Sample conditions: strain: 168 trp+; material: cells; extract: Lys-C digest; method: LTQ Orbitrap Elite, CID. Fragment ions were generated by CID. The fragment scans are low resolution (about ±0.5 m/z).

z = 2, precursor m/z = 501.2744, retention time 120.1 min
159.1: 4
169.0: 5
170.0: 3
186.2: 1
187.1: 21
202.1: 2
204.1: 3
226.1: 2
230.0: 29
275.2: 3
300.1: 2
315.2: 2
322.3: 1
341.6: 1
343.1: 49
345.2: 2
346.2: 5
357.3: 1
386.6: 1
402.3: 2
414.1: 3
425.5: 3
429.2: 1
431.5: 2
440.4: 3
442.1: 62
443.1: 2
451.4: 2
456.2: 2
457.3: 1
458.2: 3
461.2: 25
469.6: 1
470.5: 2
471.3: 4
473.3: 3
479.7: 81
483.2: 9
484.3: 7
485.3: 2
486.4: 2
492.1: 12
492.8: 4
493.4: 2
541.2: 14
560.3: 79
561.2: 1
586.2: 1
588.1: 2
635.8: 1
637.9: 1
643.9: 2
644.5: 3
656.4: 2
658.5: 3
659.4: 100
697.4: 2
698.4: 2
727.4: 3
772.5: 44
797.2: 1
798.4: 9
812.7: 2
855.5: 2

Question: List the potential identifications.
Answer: (carb)-WLVVDAAGK
Confidence in the match: highly likely, 90%

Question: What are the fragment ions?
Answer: y2 = 204.1, y3 = 275.2, y4 = 346.2, y5 = 461.2, y6 = 560.3, y7 = 659.4, y8 = 772.5, b1 = 230.0, b2 = 343.1, b3 = 442.1, b4 = 541.2, b6 = 727.4, b7 = 798.4, b8 = 855.5, y2-NH3 = 187.1, precursor-H2O²⁺ = 492.1, immonium W = 159.1, y6 isotope = 561.2

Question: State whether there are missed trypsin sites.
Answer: Count: 0.

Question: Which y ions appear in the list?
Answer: y2, y3, y4, y5, y6, y7 and y8.

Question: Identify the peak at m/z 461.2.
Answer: The m/z 461.2 peak is y5, meaning the last 5 residues (DAAGK), charge 1+.